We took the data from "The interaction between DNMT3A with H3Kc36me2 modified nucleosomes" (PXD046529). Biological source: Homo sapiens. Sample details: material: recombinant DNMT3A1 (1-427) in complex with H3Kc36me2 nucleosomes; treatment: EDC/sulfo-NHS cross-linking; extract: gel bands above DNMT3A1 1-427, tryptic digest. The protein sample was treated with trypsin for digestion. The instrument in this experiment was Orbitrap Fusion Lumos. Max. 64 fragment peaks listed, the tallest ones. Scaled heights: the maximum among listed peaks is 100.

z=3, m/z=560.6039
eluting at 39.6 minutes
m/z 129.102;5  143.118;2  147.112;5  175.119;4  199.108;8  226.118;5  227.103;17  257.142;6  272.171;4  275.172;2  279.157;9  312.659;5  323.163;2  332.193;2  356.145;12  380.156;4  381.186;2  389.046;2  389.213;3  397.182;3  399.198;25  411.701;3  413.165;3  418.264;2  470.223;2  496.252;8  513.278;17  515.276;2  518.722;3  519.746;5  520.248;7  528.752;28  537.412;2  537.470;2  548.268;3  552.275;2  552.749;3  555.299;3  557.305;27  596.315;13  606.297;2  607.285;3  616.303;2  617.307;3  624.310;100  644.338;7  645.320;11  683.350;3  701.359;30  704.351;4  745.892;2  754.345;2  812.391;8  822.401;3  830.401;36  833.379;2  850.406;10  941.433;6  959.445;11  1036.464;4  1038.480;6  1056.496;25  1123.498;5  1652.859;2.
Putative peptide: (+26.02)-RSEPQPEEGSPAGGQK (probable)
Modified residues: an acetaldehyde adduct on the N-terminus
Mass error: -0.7 ppm
Matched intensity: 80%
Bond coverage: 12 of 15
From protein: DNA (cytosine-5)-methyltransferase 3A (DNMT3A, Q9Y6K1)
Residues: 96-111
Species: Homo sapiens
Measured neutral mass: 1678.790 Da
Ion assignments: 129.102 -> y(1)-H2O, 147.112 -> y(1), 199.108 -> internal EP-CO, 226.118 -> internal PQ, 227.103 -> internal EP, 275.172 -> y(2), 279.157 -> y(6)²⁺, 312.659 -> b(5)²⁺, 332.193 -> y(3), 356.145 -> internal PEE, 381.186 -> b(3)-H2O, 389.213 -> y(4), 399.198 -> b(3), 413.165 -> internal PEEG, 496.252 -> b(4), 519.746 -> y(11)-H2O²⁺, 528.752 -> y(11)²⁺, 557.305 -> y(6), 596.315 -> a(5), 606.297 -> b(5)-H2O, 607.285 -> b(5)-NH3, 624.310 -> b(5), 644.338 -> y(7), 683.350 -> y(8)-H2O, 701.359 -> y(8), 812.391 -> y(9)-H2O, 830.401 -> y(9), 833.379 -> b(7)-NH3, 850.406 -> b(7), 941.433 -> y(10)-H2O, 959.445 -> y(10), 1036.464 -> b(9), 1038.480 -> y(11)-H2O, 1056.496 -> y(11), 1123.498 -> b(10)